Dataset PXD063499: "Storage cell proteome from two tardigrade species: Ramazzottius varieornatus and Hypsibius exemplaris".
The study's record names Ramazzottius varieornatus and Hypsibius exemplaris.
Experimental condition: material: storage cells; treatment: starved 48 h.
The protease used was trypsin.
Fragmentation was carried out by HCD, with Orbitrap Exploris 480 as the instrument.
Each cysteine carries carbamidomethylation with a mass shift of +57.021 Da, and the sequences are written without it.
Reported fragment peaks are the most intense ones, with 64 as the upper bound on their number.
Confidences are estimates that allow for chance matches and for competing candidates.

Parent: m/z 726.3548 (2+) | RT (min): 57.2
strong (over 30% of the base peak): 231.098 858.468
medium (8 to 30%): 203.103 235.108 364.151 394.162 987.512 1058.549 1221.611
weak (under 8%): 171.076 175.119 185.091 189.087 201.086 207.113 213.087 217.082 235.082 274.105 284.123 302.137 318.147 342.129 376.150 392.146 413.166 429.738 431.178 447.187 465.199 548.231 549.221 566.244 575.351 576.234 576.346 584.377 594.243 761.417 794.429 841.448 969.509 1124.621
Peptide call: TEYAEPGESTLVR
Est. probability: 0.99
Chemical formula: C62H98N16O24; Calculated monoisotopic mass: 1450.6940 Da; Error: +0.7 ppm; Explained intensity: 94%; Cleavages seen: 7 of 12; Source protein: TEP1-F (BV898_06922, A0A1W0WV32); Residues: 594-606; Protein's organism: Hypsibius exemplaris
Peak annotations: {"171.076": "internal ST-18", "175.119": "y(1)", "189.087": "internal ST", "201.086": "internal AE", "203.103": "a(2)", "207.113": "internal YA-28", "213.087": "b(2)-18", "217.082": "internal ES", "231.098": "b(2)", "235.108": "internal YA", "274.105": "internal GES", "284.123": "internal EPG", "364.151": "internal EYA", "376.150": "b(3)-18", "394.162": "b(3)", "413.166": "internal EPGE", "429.738": "y(8)^2", "447.187": "b(4)-18", "465.199": "b(4)", "566.244": "a(5)", "575.351": "y(5)", "576.234": "b(5)-18", "594.243": "b(5)", "761.417": "y(7)", "841.448": "y(8)-17", "858.468": "y(8)", "969.509": "y(9)-18", "987.512": "y(9)", "1058.549": "y(10)", "1221.611": "y(11)"}